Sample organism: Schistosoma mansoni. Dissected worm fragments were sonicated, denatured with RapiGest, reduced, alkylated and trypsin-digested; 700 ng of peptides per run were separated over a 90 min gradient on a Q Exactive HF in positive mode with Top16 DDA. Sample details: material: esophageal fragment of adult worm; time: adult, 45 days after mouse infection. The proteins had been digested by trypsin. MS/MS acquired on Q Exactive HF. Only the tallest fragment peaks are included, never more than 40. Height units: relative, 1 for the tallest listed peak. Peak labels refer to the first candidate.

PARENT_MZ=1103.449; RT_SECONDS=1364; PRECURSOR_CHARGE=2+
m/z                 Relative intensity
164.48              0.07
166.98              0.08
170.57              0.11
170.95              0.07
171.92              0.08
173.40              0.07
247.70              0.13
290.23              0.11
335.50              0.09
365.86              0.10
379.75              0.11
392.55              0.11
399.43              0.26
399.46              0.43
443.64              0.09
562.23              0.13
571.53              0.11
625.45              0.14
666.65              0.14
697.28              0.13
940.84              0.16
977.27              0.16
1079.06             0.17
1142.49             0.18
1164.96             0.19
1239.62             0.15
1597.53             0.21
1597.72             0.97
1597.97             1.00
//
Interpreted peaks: {"y6+": 697.28, "y10+": 1142.49}
Call: SSSEDNDSELDKTTDSSC(cam)TK
Estimated probability: 60%